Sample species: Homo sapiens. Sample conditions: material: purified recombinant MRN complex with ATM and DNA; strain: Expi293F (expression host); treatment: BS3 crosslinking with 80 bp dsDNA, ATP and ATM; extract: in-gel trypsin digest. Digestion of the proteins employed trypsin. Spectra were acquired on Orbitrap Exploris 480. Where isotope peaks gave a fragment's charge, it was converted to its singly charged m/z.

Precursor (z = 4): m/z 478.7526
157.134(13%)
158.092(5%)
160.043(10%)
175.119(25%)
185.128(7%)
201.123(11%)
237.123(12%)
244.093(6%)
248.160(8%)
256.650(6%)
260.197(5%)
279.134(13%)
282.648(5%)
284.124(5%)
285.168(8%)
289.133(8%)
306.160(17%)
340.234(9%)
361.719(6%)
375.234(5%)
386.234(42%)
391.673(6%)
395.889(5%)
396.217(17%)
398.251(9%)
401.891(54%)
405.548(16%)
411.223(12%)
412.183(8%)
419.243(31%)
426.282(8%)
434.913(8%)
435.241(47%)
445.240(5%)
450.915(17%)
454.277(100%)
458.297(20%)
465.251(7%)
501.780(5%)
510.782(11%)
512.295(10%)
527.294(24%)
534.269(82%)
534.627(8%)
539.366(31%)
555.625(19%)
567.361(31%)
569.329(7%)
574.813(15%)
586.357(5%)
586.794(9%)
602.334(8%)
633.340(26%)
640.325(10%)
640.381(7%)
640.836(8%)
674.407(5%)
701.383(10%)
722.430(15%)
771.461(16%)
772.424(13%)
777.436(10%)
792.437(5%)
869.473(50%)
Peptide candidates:
#1 RQLELHKDQMVDIMR (99%)
Molecular formula: C80H138N26O24S2
Error: -0.3 ppm
Backbone bonds with an ion: 12 of 14
From protein: Serine-protein kinase ATM (ATM, Q13315)
Protein's organism: Homo sapiens
Annotation: 158.092: y1-NH3, 175.119: y1, 285.168: b2, 289.133: y2-NH3, 306.160: y2, 398.251: b3, 419.243: y3, 501.780: b8-H2O 2+, 510.782: b8 2+, 527.294: b4, 534.269: y4, 574.813: b9 2+, 633.340: y5, 640.381: b5, 777.436: b6